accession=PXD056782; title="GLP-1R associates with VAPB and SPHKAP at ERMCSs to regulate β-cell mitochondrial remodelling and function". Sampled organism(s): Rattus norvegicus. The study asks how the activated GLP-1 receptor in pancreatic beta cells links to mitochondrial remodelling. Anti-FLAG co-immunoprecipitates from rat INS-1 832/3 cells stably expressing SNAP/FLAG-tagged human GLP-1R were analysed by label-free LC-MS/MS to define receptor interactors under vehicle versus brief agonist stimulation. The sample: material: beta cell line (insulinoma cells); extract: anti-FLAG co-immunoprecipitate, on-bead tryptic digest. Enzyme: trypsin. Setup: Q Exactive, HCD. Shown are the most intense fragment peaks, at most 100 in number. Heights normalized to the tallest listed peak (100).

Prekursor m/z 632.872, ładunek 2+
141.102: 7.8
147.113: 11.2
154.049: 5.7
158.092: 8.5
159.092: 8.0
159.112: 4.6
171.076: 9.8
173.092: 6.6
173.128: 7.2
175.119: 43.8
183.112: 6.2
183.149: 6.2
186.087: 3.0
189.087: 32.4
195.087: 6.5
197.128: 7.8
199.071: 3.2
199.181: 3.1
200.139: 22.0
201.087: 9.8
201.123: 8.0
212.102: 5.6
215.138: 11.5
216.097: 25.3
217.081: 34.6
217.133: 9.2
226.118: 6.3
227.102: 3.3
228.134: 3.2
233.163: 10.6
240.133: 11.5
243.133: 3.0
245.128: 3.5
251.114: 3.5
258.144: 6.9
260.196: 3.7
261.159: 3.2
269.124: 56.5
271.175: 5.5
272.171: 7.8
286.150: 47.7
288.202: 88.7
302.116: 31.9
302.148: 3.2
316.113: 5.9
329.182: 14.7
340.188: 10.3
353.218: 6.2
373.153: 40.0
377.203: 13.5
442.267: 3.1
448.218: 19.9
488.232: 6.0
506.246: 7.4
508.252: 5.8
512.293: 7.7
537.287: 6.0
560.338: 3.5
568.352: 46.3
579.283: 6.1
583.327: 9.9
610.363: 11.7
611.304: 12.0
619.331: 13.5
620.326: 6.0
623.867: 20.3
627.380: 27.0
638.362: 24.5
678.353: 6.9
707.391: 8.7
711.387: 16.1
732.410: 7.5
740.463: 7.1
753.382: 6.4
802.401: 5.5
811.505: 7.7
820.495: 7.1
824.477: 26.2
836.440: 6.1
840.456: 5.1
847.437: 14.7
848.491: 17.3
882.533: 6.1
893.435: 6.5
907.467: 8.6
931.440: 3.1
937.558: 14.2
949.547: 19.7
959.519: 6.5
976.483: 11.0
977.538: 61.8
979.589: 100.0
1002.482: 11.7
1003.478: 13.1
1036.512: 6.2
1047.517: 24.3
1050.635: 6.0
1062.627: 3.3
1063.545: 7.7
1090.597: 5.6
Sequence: ERPAAIPIEIR
Confidence: 99%
Next best: none found
Mods: none
Molecular formula: C56H97N17O16
Bonds covered: 9 of 10
Precursor neutral mass: 1263.729 Da
Residues whose order the peaks leave open: P7-I8
Fragment assignments: y9 at 979.589 | y2 at 288.202 | b9 at 977.538 | b2-NH3 at 269.124 | b2 at 286.150 | y10(2+) at 568.352 | y1 at 175.119 | y5 at 627.380 | b6 at 638.362 | precursor-H2O(2+) at 623.867 | a9 at 949.547 | b8 at 848.491 | a6 at 610.363 | IE-CO internal at 215.138 | PAA internal at 240.133 | PIE internal at 340.188 | y1-NH3 at 158.092 | y7 at 811.505 | y6 at 740.463 | b9-H2O at 959.519 | PAAI internal at 353.218 | y8 at 882.533 | b5-NH3 at 508.252 | y2-NH3 at 271.175 | IE internal at 243.133